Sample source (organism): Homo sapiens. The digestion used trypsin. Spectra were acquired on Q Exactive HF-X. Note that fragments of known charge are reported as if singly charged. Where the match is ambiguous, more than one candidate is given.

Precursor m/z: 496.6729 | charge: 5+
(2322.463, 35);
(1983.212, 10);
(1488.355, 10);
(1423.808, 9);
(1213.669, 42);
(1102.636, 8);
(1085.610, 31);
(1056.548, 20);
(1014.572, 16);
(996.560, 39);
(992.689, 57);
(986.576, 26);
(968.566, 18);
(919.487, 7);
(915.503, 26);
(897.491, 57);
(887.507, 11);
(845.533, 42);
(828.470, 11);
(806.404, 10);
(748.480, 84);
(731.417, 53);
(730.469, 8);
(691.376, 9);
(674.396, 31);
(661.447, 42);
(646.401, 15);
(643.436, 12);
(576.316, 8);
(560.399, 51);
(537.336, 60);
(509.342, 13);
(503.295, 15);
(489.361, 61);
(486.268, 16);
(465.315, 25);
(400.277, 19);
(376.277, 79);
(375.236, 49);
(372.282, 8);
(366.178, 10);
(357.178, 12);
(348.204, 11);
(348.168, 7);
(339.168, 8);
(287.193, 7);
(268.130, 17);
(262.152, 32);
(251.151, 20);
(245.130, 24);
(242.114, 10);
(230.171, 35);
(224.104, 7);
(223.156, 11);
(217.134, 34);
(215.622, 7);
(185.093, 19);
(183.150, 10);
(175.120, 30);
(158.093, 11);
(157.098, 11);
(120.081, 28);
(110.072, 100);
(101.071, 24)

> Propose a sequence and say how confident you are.
- [+229.1629]-GIHHGPSVAQPIHLDSTQLSR [99%]

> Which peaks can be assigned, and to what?
Imm-Q (101.071) | Imm-H (110.072) | PS-28 internal (157.098) | y1-17 (158.093) | y1 (175.120) | PS internal (185.093) | IH-28 internal (223.156) | GPS-18 internal (224.104) | whole tag (230.171) | GPS internal (242.114) | IH internal (251.151) | y2 (262.152) | b1 (287.193) | PIH internal (348.204) | HLD internal (366.178) | a2 (372.282) | y3 (375.236) | b2 (400.277) | y4-17 (486.268) | y4 (503.295) | a3 (509.342) | b3 (537.336) | y10-18^2 (576.316) | a4 (646.401) | b4 (674.396) | y6 (691.376) | b5 (731.417) | y7 (806.404) | b6 (828.470) | a7 (887.507) | b7-18 (897.491) | b7 (915.503) | y8 (919.487) | a8 (986.576) | b8-18 (996.560) | b8 (1014.572) | y9 (1056.548) | b9 (1085.610) | b10 (1213.669) | b12 (1423.808)

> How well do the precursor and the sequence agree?
Theoretical m/z = 496.6732, thus error = -0.5 ppm.

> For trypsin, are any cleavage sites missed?
No, none.

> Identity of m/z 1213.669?
The ion b10 accounts for m/z 1213.669: the first 10 residues (GIHHGPSVAQ), charge 1+.